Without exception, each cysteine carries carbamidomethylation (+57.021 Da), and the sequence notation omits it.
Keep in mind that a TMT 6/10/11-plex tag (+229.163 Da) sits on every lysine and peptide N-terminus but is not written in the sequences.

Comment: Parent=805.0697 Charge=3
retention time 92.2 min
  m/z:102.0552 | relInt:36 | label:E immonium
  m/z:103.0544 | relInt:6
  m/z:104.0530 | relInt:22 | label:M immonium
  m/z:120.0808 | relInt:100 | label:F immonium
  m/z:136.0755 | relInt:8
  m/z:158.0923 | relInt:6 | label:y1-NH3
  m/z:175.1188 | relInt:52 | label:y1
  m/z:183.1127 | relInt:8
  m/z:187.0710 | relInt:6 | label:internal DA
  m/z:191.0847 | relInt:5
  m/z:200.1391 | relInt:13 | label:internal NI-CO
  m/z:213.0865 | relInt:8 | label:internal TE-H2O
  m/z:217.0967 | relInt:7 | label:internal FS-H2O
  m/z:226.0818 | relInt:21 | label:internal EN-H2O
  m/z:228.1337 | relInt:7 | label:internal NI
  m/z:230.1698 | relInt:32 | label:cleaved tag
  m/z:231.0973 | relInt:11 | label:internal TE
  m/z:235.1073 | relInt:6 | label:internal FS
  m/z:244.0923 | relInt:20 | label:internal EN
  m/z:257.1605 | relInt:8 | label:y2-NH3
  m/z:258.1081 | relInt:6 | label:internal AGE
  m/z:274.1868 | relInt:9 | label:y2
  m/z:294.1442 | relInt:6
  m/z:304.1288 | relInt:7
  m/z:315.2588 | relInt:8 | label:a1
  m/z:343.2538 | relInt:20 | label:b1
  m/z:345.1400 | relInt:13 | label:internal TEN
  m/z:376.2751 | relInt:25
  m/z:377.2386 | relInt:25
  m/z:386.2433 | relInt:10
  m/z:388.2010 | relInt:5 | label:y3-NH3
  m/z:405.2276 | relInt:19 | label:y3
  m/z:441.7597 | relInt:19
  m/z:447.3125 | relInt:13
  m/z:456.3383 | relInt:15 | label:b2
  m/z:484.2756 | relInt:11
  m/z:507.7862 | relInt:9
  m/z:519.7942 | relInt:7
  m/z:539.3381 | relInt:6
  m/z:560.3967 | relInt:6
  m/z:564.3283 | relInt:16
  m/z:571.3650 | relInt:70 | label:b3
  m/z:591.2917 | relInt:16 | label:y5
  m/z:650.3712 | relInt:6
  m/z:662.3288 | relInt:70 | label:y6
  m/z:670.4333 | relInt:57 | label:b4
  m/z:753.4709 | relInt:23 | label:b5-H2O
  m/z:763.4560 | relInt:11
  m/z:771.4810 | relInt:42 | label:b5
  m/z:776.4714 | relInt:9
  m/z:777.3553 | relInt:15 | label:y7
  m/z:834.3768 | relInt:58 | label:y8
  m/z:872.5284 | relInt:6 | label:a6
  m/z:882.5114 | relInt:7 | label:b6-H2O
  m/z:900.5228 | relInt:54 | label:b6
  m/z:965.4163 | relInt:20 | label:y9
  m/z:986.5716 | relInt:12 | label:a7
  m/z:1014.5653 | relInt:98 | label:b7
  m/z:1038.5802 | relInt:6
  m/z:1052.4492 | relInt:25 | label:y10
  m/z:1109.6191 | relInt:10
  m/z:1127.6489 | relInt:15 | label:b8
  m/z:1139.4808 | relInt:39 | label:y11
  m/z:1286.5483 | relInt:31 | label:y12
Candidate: ILDVTENIFSSMGDAGEMVR (prob. 0.99)
Mods: only the fixed ones; Elemental formula: C100[13C]4H170N25[15N]O35S2; Monoisotopic mass: 2412.1868 Da; Error: +0.2 ppm; Matched intensity: 83%; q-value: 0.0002; Protein's organism: Oreochromis niloticus; Observed mass: 2412.187 Da; Order taken from the database: G16-E17

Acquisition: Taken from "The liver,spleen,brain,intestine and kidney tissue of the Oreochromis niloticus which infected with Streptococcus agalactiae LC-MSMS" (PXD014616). Sample organism: Oreochromis niloticus niloticus. Experimental condition: fraction: 10. Protein cleavage by trypsin. How were the spectra acquired? On Q Exactive, using HCD.